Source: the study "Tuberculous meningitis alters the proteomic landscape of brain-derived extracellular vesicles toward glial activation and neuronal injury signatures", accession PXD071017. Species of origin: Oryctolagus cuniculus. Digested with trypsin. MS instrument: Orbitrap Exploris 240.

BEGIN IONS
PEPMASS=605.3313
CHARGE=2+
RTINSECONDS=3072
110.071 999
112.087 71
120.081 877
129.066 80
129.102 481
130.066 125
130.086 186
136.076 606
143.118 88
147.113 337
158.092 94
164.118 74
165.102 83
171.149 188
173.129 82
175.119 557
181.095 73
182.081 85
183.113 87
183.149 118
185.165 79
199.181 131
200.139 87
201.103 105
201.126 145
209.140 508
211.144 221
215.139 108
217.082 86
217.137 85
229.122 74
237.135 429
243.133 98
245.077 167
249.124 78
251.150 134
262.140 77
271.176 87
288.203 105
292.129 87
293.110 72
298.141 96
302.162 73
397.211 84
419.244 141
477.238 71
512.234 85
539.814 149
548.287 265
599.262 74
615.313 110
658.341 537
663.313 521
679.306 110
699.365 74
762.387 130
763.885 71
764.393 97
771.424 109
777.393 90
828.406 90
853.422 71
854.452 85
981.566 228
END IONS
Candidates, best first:
- MPPLIPAEVDK	strong
PTMs: none
Error: +0.5 ppm
Matched intensity: 19%
Bonds covered: 6 of 10
Protein match: Actin cross-linking family 7 (MACF1, A0A5F9DUI0)
Residues: 6044-6054
Residues the ladder does not order: P3-L4, P6-V9
Assignments: 129.10 (y1-H2O); 130.09 (y1-NH3); 147.11 (y1); 201.10 (a2); 262.14 (y2); 539.81 (y10++); 658.34 (y6); 771.42 (y7); 981.57 (y9)